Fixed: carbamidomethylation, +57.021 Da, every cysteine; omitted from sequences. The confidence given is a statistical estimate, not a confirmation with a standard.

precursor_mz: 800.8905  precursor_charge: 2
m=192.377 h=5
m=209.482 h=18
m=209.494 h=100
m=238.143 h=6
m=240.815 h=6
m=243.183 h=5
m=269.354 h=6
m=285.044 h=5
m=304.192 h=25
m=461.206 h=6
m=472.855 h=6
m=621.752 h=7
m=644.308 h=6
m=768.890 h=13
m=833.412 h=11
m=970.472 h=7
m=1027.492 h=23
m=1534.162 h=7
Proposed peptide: DVVM[+15.9949]IGHSTGGGEVAR (0.90)
Molecular formula: C65H109N21O24S | Calculated mass: 1599.7675 Da | Precursor mass error: -0.7 ppm | Intensity explained: 25% | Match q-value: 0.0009 | Organism: Synechocystis sp. | Measured neutral mass: 1599.766 Da | Order not fixed by the main ion series: D1-V3, S8-R16
Ion assignments:
ion	m/z
b4	461.21
y13²⁺	644.31
prec-CH4SO²⁺	768.89
y9	833.41
y10	970.47
y11	1027.49

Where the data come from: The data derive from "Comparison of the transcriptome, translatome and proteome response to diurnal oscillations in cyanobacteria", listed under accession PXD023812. The sample under study is from Synechocystis sp. PCC 6803 substr. GT-I. Conditions of this sample: strain: PCC 6803 substrain GT-I; material: cells; medium: BG-11; setting: turbidostat photobioreactor, artificial day-night light regime, 7% CO2. The enzyme used for digestion was trypsin. Recorded with HCD fragmentation (instrument: Q Exactive HF).